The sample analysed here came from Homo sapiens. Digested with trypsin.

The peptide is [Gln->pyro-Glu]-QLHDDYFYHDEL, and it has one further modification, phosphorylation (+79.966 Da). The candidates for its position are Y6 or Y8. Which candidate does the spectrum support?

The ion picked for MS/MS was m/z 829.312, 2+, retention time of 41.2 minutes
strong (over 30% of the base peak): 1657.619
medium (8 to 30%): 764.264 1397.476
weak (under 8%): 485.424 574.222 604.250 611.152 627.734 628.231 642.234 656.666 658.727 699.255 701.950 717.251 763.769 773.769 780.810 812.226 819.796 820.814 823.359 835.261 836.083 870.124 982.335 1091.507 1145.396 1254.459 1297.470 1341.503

The modified site is Y6, giving [Gln->pyro-Glu]-QLHDDY[Phospho]FYHDEL. It is Y6, and not Y8, that fits y6 at 823.359, b6 at 835.261 and b7 at 982.335.

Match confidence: 99%
Fragment assignments:
* 574.222 = b5-H2O
* 699.255 = b10²⁺
* 717.251 = y10²⁺
* 763.769 = b11²⁺
* 820.814 = precursor-NH3²⁺
* 823.359 = y6
* 835.261 = b6
* 982.335 = b7
* 1145.396 = b8
* 1397.476 = b10
* 1657.619 = precursor